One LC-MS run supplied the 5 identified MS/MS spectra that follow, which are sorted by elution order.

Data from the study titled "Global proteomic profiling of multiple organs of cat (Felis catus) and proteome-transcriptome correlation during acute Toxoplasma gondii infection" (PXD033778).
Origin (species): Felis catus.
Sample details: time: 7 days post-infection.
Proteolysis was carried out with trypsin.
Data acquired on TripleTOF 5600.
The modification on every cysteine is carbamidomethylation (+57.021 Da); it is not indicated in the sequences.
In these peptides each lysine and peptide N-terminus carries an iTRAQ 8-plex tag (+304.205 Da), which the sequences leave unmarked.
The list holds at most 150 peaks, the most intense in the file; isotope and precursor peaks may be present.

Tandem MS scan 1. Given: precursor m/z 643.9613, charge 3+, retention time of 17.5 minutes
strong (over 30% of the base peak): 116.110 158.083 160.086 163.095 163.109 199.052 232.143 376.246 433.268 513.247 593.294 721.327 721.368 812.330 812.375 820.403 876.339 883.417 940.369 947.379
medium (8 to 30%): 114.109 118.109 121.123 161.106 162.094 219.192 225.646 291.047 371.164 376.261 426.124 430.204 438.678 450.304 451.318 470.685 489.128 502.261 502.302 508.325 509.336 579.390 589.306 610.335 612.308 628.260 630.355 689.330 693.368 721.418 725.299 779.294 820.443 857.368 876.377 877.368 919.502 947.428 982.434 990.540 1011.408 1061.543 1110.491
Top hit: AGCQVVAPSDM[+15.9949]M[+15.9949]DGR
Confidence in the match: 0.99
Runners-up: none in contention
Theoretical neutral mass: 1928.8697 Da; Share of listed intensity explained: 31%; Source protein: Delta-aminolevulinic acid dehydratase (ALAD, A0ABI7XYL0); Measured neutral mass: 1928.862 Da; Order taken from the database: P8-D13, G14-R15
Fragment ions:
m/z 114.109: reporter ion
m/z 116.110: reporter ion
m/z 118.109: reporter ion
m/z 232.143: y2
m/z 376.246: b1
m/z 430.204: y4-CH4SO
m/z 433.268: b2
m/z 470.685: y8 2+
m/z 593.294: b3
m/z 693.368: a4
m/z 721.368: b4
m/z 820.443: b5
m/z 919.502: b6
m/z 940.369: y8
m/z 990.540: b7
m/z 1011.408: y9

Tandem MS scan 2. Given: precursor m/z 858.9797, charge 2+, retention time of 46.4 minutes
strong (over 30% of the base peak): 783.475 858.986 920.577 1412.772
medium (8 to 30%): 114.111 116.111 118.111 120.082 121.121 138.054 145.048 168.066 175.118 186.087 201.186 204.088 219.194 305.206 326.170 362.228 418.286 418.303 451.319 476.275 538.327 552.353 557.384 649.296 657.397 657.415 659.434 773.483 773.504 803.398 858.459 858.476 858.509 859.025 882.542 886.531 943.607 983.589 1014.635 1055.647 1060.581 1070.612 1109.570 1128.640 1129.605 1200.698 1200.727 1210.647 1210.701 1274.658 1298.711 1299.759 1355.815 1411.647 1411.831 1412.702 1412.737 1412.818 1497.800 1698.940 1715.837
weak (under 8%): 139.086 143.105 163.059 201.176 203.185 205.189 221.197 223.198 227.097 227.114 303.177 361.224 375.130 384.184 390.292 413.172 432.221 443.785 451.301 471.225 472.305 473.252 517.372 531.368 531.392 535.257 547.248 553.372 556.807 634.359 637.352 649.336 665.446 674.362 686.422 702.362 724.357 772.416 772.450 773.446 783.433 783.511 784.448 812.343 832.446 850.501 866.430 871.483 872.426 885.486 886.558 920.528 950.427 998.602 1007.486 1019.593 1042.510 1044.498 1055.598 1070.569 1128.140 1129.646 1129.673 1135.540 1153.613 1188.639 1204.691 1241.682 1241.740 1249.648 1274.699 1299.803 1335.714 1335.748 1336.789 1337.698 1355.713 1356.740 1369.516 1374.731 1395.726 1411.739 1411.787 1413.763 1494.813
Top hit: GNWGLLDQVAALR
Confidence in the match: 0.90
Runners-up: none in contention
Theoretical neutral mass: 1715.9626 Da; Share of listed intensity explained: 21%; Measured neutral mass: 1715.945 Da; Order taken from the database: V9-L12
Fragment ions:
m/z 114.111: reporter ion
m/z 116.111: reporter ion
m/z 118.111: reporter ion
m/z 121.121: reporter ion
m/z 175.118: y1
m/z 362.228: b1
m/z 476.275: b2
m/z 634.359: a3
m/z 657.397: y6
m/z 772.416: y7
m/z 832.446: b5
m/z 858.986: prec 2+
m/z 998.602: y9
m/z 1055.598: y10
m/z 1060.581: b7
m/z 1188.639: b8
m/z 1241.682: y11
m/z 1337.698: y12-H2O
m/z 1355.713: y12
m/z 1411.787: b11-H2O
m/z 1412.737: b11-NH3

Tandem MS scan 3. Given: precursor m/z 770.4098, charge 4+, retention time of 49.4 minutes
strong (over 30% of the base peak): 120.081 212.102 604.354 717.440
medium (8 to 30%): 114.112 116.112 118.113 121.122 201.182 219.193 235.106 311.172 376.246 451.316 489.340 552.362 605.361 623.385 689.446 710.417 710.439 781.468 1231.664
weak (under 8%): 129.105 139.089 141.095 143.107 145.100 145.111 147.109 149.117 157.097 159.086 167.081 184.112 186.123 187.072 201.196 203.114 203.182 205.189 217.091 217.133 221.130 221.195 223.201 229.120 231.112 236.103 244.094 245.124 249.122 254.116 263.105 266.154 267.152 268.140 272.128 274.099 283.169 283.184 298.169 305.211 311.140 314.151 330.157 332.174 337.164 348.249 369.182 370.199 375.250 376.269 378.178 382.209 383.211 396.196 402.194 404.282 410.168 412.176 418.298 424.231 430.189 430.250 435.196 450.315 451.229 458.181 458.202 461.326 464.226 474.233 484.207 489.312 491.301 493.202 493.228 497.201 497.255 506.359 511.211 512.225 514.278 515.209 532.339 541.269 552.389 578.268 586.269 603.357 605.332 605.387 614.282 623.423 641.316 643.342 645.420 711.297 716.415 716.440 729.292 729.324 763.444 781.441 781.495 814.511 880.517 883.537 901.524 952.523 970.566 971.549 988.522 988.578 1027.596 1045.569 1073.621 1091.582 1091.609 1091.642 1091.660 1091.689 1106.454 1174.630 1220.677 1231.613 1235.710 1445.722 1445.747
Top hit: ALDLPSSGEGVDFFTFPNVASATK
Confidence in the match: 0.99
Runners-up: none in contention
Theoretical neutral mass: 3077.6171 Da; Share of listed intensity explained: 54%; Source protein: Heme oxygenase (HMOX1, A0ABI7Z282); Measured neutral mass: 3077.610 Da; Order taken from the database: S7-G8, V11-D12, F13-F16, P17-V19, S21-A22
Fragment ions:
m/z 114.112: reporter ion
m/z 116.112: reporter ion
m/z 118.113: reporter ion
m/z 121.122: reporter ion
m/z 157.097: GV internal
m/z 187.072: GE internal
m/z 212.102: PN internal
m/z 231.112: FT-H2O internal
m/z 249.122: FT internal
m/z 305.211: tag ion
m/z 311.172: PNV internal
m/z 348.249: a1
m/z 376.246: b1
m/z 382.209: PNVA internal
m/z 383.211: PNVA internal isotope
m/z 410.168: DFF internal
m/z 451.316: y1
m/z 489.340: b2
m/z 515.209: PSSGEG internal
m/z 552.362: y2
m/z 604.354: b3
m/z 605.361: b3 isotope
m/z 605.387: y3-H2O
m/z 689.446: a4
m/z 710.439: y4
m/z 717.440: b4
m/z 763.444: y5-H2O
m/z 781.468: y5
m/z 814.511: b5
m/z 901.524: b6
m/z 970.566: b7-H2O
m/z 1045.569: b8
m/z 1073.621: y8-H2O
m/z 1091.642: y8
m/z 1174.630: b9
m/z 1220.677: y9-H2O
m/z 1231.664: b10
m/z 1445.747: b12

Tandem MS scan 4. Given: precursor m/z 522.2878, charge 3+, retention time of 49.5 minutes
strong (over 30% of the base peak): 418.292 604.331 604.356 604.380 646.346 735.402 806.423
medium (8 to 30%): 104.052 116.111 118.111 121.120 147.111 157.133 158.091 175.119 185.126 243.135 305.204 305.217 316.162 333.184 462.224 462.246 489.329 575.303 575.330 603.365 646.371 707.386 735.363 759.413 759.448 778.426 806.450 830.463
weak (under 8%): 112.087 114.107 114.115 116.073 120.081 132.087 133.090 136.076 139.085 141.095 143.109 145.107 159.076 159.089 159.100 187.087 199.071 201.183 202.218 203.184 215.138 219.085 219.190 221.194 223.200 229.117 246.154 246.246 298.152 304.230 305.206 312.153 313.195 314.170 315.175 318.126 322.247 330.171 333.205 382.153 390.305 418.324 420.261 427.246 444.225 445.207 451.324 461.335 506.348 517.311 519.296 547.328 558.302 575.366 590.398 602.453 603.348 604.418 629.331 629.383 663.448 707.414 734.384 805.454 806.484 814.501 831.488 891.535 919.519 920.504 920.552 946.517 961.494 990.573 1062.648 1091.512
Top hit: LADMALALESAR
Confidence in the match: 0.99
Runners-up: none in contention
Theoretical neutral mass: 1563.8597 Da; Share of listed intensity explained: 54%; Source protein: short-chain acyl-CoA dehydrogenase (ACADS, A0ABI7YVI9); Measured neutral mass: 1563.842 Da; Order taken from the database: none
Fragment ions:
m/z 104.052: immonium M
m/z 112.087: immonium R-NH3
m/z 114.107: reporter ion
m/z 114.115: reporter ion
m/z 116.111: reporter ion
m/z 118.111: reporter ion
m/z 121.120: reporter ion
m/z 157.133: AL-CO internal
m/z 158.091: y1-NH3
m/z 159.076: SA internal
m/z 175.119: y1
m/z 185.126: AL internal
m/z 246.154: y2
m/z 314.170: ALE internal
m/z 315.175: y3-H2O
m/z 316.162: y3-NH3
m/z 333.184: y3
m/z 390.305: a1
m/z 418.292: b1
m/z 444.225: y4-H2O
m/z 445.207: y4-NH3
m/z 461.335: a2
m/z 462.224: y4
m/z 489.329: b2
m/z 575.303: y5
m/z 604.356: b3
m/z 629.331: y6-NH3
m/z 646.346: y6
m/z 735.402: b4
m/z 759.448: y7
m/z 806.450: b5
m/z 830.463: y8
m/z 919.519: b6
m/z 961.494: y9

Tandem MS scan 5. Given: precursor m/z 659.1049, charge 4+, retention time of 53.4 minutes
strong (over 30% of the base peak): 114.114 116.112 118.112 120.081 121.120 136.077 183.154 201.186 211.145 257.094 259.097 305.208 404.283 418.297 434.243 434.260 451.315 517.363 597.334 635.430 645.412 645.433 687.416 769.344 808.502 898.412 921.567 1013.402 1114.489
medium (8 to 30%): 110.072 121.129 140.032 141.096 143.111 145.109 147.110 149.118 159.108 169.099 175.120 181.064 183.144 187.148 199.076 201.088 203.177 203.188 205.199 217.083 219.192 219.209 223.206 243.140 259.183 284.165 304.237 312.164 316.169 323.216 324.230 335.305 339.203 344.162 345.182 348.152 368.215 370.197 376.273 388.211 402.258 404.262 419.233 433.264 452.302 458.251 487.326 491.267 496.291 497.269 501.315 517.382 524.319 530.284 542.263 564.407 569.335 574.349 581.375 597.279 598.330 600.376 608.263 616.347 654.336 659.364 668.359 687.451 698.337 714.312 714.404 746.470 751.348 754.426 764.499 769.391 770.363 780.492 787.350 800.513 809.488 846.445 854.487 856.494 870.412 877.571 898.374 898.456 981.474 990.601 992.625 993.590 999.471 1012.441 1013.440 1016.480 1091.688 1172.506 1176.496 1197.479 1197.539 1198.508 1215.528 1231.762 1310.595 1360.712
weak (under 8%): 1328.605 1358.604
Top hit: EYGDETDTLFAPLIEALK
Confidence in the match: 0.99
Runners-up: none in contention
Theoretical neutral mass: 2632.4097 Da; Share of listed intensity explained: 28%; Source protein: SAM domain-containing protein (SAMD9L, A0ABI7WMZ1); Measured neutral mass: 2632.390 Da; Order taken from the database: Y2-G3, D4-E5, F10-L13
Fragment ions:
m/z 114.114: reporter ion
m/z 116.112: reporter ion
m/z 118.112: reporter ion
m/z 121.120: reporter ion
m/z 136.077: immonium Y
m/z 316.169: FAP internal
m/z 324.230: PLI internal
m/z 434.260: b1
m/z 451.315: y1
m/z 487.326: y6-NH3 2+
m/z 564.407: y2
m/z 569.335: a2
m/z 635.430: y3
m/z 654.336: b3
m/z 746.470: y4-H2O
m/z 751.348: b4-H2O
m/z 764.499: y4
m/z 809.488: y12-NH3 2+
m/z 877.571: y5
m/z 898.412: b5
m/z 999.471: b6
m/z 1114.489: b7
m/z 1197.539: b8-H2O
m/z 1215.528: b8
m/z 1310.595: b9-H2O
m/z 1328.605: b9